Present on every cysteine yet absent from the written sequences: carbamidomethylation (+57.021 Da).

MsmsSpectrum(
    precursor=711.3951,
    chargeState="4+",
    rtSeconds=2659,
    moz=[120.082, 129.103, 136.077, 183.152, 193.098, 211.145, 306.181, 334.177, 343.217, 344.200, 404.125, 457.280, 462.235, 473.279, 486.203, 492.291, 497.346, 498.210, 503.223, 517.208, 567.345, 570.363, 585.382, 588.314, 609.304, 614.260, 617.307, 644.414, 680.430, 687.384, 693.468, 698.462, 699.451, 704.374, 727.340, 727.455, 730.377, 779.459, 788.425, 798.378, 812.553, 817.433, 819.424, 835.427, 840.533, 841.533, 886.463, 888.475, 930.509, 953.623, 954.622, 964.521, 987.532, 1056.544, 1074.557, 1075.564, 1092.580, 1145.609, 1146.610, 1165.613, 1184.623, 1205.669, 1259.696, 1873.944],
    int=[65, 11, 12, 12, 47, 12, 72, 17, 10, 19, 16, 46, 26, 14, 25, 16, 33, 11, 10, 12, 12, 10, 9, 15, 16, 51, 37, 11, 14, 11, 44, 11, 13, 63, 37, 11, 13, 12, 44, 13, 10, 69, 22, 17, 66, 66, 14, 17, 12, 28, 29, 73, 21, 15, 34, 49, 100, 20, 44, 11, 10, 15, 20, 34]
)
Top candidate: AALKLPVFLPLCDQLASGISLCGGTIK (prob. 0.90)
Mods: only the fixed ones
Molecular formula: C128H216N32O36S2
Precursor mass error: +0.6 ppm
Explained intensity: 52%
Backbone bonds with an ion: 7 of 26
Source protein: Dimeric phloem specific lectin PP2 (E5676_scaffold302G00020, A0A5D3CK31)
Organism: Cucumis melo
Stretches of unproven order: A1-L5, P6-V7, P10-A16, S17-I19, S20-C22, G23-K27
Matched peaks: 1092.58: y11, 817.43: y8-H2O, 841.53: b8 isotope, 840.53: b8, 120.08: imm F, 614.26: internal PLCDQ, 1075.56: y20++, 457.28: y5-H2O, 693.47: b7, 617.31: y6-H2O, 1074.56: y11-H2O, 497.35: b5, 954.62: b9 isotope, 953.62: b9, 486.20: internal PLCD, 987.53: y10-H2O, 1145.61: y12-H2O, 344.20: internal PVF, 835.43: y8, 404.13: internal CDQ, 730.38: y7-H2O, 930.51: y9-H2O, 517.21: internal LCDQ, 129.10: y1-H2O, 1184.62: b22++

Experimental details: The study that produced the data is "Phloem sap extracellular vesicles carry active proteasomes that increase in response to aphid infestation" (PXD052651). Material from Cucumis melo var. momordica was analysed. The study characterises the proteome of extracellular vesicles isolated from melon phloem sap and asks how it changes in response to aphid infestation. Vesicle samples from aphid-infested and non-infested plants were analysed; each run holds two pooled samples, with two runs per condition. The sample: material: phloem sap extracellular vesicles. The digestion used trypsin. The spectra were recorded on TripleTOF 5600.